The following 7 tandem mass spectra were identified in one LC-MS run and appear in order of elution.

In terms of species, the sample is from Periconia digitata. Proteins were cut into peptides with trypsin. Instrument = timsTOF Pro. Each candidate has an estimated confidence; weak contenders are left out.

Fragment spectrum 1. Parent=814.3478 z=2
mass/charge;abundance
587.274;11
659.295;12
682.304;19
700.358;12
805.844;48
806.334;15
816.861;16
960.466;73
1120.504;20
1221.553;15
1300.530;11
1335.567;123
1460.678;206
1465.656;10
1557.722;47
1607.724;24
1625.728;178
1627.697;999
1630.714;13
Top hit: YENTC(cam)PYIHDTSK
How sure: strong
Source protein: PAN2-PAN3 deadenylation complex subunit PAN3 (PAN3, A0A9W4XWQ3)
Protein positions: 237-249
Assignments: y5 587.27, y11-H2O 2+ 659.30, y6 700.36, prec-NH3 2+ 805.84, y8 960.47, y9 1120.50, y10 1221.55, prec 1627.70

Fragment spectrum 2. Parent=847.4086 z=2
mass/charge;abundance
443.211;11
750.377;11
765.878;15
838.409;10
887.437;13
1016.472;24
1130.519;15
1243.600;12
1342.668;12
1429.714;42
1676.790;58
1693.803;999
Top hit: YTSVLNEHAAFQGEK
How sure: strong
Source protein: DRBM domain-containing protein (PDIGIT_LOCUS14889, A0A9W4XRL7)
Protein positions: 257-271
Assignments: y7 750.38, y14 2+ 765.88, prec-H2O 2+ 838.41, y8 887.44, y9 1016.47, y10 1130.52, y11 1243.60, y12 1342.67, y13 1429.71, prec 1693.80

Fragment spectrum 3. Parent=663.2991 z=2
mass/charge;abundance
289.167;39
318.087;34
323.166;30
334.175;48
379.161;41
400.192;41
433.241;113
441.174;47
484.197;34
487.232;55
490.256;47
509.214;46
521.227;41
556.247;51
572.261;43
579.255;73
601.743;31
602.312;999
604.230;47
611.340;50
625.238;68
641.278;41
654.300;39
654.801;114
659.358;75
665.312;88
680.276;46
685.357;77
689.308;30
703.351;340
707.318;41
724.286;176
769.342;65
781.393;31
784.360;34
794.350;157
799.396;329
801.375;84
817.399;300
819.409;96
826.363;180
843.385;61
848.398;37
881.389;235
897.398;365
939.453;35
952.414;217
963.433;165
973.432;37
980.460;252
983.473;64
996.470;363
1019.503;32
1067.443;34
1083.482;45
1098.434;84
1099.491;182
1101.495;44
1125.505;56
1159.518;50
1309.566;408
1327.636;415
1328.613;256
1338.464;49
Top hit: (pyro)-QAYYNTPESAAK
How sure: strong
Source protein: NADP-dependent oxidoreductase domain-containing protein (PDIGIT_LOCUS3371, A0A9W4U8X3)
Protein positions: 14-25
Assignments: y8-H2O 2+ 400.19, internal-YYN 441.17, y10 2+ 572.26, y6 602.31, prec-H2O 2+ 654.30, y7-H2O 685.36, y7 703.35, b6 724.29, y8-H2O 799.40, y8 817.40, y9-NH3 963.43, y9 980.46, y10-H2O 1125.51
Another precursor seems to contribute: DLFASSQTSEDK, 2+, precursor 664.30. Ions: y5 579.26, y6 707.32, y7 794.35, y9 952.41

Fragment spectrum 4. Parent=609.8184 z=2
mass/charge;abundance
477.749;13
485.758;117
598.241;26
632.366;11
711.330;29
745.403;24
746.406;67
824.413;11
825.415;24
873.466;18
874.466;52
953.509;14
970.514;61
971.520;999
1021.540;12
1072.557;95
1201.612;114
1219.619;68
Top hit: FTPQNEELIK
How sure: strong
Source protein: Uncharacterized protein (PDIGIT_LOCUS8130, A0A9W4UGS7)
Protein positions: 56-65
Assignments: y8 2+ 485.76, y6 745.40, y7 873.47, y8-NH3 953.51, y8 970.51

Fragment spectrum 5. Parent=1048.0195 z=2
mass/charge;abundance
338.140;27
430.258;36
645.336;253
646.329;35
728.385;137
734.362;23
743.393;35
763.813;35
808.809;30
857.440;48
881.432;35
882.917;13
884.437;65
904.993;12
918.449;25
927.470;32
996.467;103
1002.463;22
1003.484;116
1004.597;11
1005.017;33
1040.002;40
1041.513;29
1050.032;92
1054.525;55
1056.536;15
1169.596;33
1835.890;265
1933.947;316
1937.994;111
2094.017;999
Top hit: HEAPPLPPSQPSEPSGGVAVAA
How sure: strong
Source protein: Mitochondrial import inner membrane translocase subunit tim17 (PDIGIT_LOCUS4731, A0A9W4XH37)
Protein positions: 119-140
Assignments: b3 338.14, y5 430.26, b6 645.34, y9 728.39, y10 857.44, b18 2+ 882.92, b19 2+ 918.45, b21 2+ 1003.48, y12 1041.51, b10 1054.53, y13 1169.60, b19 1835.89

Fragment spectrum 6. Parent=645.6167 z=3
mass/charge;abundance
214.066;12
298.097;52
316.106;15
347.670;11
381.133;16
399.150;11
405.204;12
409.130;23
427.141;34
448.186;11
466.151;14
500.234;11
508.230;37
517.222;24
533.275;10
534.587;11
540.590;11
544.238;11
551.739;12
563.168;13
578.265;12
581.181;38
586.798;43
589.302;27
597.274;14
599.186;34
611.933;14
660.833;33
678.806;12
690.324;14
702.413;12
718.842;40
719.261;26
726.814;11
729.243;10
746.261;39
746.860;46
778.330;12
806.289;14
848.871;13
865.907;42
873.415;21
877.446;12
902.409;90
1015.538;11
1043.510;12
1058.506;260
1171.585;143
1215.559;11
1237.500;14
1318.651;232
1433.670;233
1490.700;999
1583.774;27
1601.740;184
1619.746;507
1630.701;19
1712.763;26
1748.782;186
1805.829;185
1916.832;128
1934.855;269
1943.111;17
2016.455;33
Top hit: EGEEGDFIRPDELGDEK
How sure: very strong
Source protein: Phosphatidylserine decarboxylase proenzyme 2 (PSD2, A0A9W4XWJ3)
Protein positions: 644-660
Assignments: b3-H2O 298.10, b3 316.11, b4-H2O 427.14, b9-H2O 2+ 508.23, b9 2+ 517.22, b6-H2O 599.19, y6 690.32, b7-H2O 746.26, y8 902.41, y9 1058.51, y10 1171.59, y11 1318.65, y12 1433.67, y13 1490.70, y14-H2O 1601.74, y14 1619.75, y15 1748.78, prec 1934.86

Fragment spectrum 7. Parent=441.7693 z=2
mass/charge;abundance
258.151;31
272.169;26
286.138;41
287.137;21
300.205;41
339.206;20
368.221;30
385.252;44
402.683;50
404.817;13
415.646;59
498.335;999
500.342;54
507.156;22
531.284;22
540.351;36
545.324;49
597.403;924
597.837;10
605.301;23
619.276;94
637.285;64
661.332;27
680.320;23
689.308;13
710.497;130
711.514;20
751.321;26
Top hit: DGIVLLPR
How sure: very strong
Source protein: Uncharacterized protein (PDIGIT_LOCUS1267, A0A9W4U4J0)
Protein positions: 502-509
Assignments: y2 272.17, b3 286.14, y3 385.25, y4 498.34, y5 597.40